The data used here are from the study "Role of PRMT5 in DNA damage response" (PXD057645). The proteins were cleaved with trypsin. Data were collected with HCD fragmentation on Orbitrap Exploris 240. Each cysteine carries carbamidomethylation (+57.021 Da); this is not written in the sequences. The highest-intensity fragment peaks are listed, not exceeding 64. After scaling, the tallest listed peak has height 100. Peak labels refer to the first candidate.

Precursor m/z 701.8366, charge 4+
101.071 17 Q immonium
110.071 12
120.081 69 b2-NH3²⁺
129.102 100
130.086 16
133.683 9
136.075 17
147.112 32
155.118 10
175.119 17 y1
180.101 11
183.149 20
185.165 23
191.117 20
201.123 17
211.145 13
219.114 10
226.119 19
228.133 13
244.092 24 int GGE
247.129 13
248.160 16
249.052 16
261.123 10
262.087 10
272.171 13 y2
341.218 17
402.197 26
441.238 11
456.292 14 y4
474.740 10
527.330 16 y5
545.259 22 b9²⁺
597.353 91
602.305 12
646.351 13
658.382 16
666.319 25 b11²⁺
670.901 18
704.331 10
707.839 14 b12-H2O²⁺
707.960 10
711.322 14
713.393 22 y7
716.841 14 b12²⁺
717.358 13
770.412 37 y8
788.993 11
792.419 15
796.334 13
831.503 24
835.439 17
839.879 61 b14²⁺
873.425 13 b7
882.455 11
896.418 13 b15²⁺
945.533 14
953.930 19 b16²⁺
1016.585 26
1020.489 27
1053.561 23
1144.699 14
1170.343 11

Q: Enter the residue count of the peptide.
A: The peptide has 25 residues.

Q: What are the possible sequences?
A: VRQSRMDTDLETMDLDQGGEALAPR
Match confidence: high

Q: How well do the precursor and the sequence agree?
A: -2.0 ppm, based on a calculated m/z of 701.8380.

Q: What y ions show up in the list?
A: y1, y2, y4, y5, y7 and y8.